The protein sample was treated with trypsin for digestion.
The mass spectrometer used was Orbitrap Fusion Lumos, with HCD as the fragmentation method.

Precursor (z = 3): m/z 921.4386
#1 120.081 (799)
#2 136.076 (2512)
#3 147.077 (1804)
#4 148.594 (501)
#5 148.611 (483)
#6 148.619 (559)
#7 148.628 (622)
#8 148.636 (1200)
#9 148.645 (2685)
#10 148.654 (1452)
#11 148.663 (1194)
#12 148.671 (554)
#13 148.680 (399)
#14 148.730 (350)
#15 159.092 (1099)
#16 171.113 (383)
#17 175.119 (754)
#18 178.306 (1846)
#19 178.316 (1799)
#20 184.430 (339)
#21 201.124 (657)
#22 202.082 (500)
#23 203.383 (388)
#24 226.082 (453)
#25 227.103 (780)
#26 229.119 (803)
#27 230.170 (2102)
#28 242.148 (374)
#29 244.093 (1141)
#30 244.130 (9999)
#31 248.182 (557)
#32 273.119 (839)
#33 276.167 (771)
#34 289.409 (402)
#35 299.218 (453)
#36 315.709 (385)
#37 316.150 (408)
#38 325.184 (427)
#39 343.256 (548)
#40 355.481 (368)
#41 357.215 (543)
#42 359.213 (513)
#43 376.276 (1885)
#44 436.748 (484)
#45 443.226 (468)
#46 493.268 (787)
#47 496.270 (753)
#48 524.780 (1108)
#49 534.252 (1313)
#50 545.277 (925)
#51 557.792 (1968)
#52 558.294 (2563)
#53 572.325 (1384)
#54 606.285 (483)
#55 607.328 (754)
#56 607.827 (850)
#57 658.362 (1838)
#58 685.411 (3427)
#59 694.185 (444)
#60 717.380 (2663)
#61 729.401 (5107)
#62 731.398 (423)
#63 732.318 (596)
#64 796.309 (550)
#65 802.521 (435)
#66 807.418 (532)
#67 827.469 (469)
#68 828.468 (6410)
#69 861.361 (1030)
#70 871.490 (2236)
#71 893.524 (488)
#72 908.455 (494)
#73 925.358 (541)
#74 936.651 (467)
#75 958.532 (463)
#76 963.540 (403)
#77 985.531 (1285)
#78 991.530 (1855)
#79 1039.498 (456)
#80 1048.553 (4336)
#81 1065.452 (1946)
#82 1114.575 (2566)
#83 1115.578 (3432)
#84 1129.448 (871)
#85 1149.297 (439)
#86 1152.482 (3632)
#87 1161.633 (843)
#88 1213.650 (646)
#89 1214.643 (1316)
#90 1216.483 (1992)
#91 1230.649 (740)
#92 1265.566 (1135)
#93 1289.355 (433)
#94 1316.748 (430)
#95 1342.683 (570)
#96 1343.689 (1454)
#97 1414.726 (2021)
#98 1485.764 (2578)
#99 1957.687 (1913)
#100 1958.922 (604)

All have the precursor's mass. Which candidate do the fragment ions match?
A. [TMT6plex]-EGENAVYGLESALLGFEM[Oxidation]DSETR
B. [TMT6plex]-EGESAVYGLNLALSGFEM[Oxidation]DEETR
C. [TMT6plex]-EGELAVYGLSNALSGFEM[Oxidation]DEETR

C, that is, [TMT6plex]-EGELAVYGLSNALSGFEM[Oxidation]DEETR. A count of matched b and y ions gives 4 for A, 9 for B and 15 for C.

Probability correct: 99%
Peak labels: 828.47 b6+, 729.40 b5+, 1048.55 b8+, 1152.48 y10-CH4SO+, 136.08 Y immonium, 230.17 tag ion, 1216.48 y10+, 1065.45 y9-CH4SO+, 991.53 b7+, 658.36 b4+, 534.25 y4+, 1265.57 y11-CH4SO+, 861.36 y7-CH4SO+, 545.28 b3+, 1129.45 y9+, 1161.63 b9+, 273.12 internal-SNA, 120.08 F immonium, 276.17 y2+, 175.12 y1+, 1230.65 b10-H2O+, 732.32 y6-CH4SO+, 796.31 y6+, 925.36 y7+, 359.21 b1+, 963.54 a7+
Further peaks fit a co-eluting peptide: [TMT6plex]-NVELWNEVEAALPQ, charge 2, m/z 920.99; its peaks: 147.08 y1+, 244.13 y2+, 357.22 y3+, 572.33 b3+, 685.41 b4+, 871.49 b5+, 985.53 b6+, 1114.58 b7+, 1213.65 b8+, 1342.68 b9+